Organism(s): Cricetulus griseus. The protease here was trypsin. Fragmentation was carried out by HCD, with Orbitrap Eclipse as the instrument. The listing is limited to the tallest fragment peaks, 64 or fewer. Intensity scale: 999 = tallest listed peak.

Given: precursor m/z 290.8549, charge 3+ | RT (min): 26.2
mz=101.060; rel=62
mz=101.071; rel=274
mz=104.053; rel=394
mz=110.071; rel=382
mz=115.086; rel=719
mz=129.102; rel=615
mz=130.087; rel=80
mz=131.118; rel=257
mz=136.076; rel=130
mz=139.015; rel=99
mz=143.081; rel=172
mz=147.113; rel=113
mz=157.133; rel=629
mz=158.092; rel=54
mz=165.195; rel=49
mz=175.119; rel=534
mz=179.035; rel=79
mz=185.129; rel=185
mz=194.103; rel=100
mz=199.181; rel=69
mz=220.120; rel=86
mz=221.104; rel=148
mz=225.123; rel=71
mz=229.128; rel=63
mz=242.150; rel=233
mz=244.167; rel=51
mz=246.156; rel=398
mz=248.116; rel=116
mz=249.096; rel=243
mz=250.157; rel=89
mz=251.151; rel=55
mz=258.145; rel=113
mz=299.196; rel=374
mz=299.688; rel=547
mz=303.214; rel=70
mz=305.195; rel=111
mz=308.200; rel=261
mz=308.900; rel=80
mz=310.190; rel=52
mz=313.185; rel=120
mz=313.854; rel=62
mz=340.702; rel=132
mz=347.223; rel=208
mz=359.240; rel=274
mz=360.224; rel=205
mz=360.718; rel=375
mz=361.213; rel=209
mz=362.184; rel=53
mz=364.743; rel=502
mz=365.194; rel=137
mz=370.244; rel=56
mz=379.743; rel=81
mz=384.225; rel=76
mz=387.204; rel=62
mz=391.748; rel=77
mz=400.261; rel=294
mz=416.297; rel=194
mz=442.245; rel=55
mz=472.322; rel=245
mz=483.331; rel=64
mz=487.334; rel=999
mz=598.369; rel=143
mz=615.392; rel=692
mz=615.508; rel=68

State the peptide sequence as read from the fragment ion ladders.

For precursor m/z 290.8549 and charge 3+: neutral mass 869.543 Da.

From the C-terminus, the y series, with water plus one proton (19.018) as its origin:
y1 175.119: +156.101 = R
y2 303.214: +128.095 = K
y3 416.297: +113.083 = L/I
y4 487.334: +71.037 = A
y5 615.392: +128.058 = Q
Between the last y ion and the whole peptide (MH+): 255.16 = a gap that may be R + V (this step gives no order)

b ladder as read from the N-terminus, with a proton (1.007) as the base:
b2 143.081: +142.074 = possibly A + A
b4 384.225: +241.144 = a gap that may be L/I + Q (this step gives no order)

Joining the ladders at b 143.081 and y 615.392: 113.08 = L/I

Together the steps give (142.074 Da)LQALKR, with each open stretch written as its mass. Leu and Ile weigh the same, so both are written L.

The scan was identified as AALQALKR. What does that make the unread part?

142.074 Da is AA, whose residues add up to 142.074.
Peptide mass: 869.545 Da (calculated).

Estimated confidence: very strong
Peak labels: 175.12 y1 | 303.21 y2 | 416.30 y3 | 487.33 y4 | 615.39 y5 | 308.20 y5++ | 364.74 y6++ | 400.26 y7++ | 143.08 b2 | 384.23 b4 | 158.09 y1-NH3 | 598.37 y5-NH3 | 299.69 y5-NH3++ | 391.75 y7-NH3++ | 115.09 a2 | 313.19 int(ALQ) | 101.07 Q immonium